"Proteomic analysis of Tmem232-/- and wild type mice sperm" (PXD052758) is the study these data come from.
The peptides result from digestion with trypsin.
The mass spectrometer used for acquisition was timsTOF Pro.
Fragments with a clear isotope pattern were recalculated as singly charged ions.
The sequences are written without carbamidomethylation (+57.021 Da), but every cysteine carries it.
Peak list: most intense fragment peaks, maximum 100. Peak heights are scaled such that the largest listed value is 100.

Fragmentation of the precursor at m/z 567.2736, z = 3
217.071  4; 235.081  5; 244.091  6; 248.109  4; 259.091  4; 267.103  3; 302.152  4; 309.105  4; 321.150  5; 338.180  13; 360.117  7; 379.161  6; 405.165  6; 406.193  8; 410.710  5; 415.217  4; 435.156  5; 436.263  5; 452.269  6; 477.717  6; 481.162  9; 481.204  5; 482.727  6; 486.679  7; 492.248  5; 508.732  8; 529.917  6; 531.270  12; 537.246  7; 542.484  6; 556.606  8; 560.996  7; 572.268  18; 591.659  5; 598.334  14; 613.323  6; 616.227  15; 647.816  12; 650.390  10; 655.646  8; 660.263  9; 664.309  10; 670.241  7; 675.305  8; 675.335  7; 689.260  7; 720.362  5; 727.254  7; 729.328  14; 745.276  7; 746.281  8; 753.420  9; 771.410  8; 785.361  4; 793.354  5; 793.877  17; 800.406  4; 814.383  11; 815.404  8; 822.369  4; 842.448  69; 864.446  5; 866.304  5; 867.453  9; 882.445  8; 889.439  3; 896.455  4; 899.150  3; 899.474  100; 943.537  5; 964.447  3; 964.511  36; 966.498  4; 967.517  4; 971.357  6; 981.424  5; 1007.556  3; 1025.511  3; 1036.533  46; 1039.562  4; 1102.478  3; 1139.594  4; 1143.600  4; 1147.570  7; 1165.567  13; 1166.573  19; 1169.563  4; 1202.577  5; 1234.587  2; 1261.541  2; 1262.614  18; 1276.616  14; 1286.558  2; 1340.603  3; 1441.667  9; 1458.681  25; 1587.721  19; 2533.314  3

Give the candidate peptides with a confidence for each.
LEYEEHGPFFLYR (99%)

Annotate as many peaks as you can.
- 338.180: y2
- 598.334: y4
- 842.448: y6
- 899.474: y7
- 1036.533: y8
- 1165.567: y9
- 647.816: y10++
- 793.877: y12++
- 406.193: b3
- 1102.478: b9
- 321.150: y2-NH3
- 882.445: y7-NH3
- 1147.570: y9-H2O
- 1276.616: y10-H2O
- 785.361: y12-NH3++

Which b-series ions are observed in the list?
b3 and b9.